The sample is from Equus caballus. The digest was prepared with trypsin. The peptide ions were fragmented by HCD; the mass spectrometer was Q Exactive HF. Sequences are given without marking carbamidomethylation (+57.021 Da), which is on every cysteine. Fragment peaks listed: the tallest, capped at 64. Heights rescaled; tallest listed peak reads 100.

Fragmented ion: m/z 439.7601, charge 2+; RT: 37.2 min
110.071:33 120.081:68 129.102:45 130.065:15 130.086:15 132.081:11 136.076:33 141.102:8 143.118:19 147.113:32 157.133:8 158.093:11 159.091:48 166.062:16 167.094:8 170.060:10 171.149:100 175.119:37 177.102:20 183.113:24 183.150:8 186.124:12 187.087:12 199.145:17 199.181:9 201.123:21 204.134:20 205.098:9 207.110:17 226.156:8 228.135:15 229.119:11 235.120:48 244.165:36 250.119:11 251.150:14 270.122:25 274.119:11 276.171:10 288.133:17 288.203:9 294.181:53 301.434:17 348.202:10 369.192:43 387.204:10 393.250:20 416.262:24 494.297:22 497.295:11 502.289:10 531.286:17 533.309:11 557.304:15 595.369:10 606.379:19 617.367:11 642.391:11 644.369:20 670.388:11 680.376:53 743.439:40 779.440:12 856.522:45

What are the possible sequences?
VVWTVFK
Assignment confidence: 0.99

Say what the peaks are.
120.081  imm. F
129.102  y1-H2O
130.086  y1-NH3
147.113  y1
159.091  imm. W
171.149  a2
199.145  b2
276.171  y2-H2O
294.181  y2
369.192  VWT-H2O internal
387.204  VWT internal
393.250  y3
494.297  y4
680.376  y5
779.440  y6

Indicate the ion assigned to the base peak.
m/z 171.149 is assigned as a2, that is, the first 2 residues (VV), charge 1+, minus CO.

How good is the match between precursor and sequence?
The m/z should be 439.7604 in theory, so the error is -0.6 ppm.

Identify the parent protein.
Carbonic anhydrase 4 (CA4, A0A3Q2I8M1), residues 250 to 256.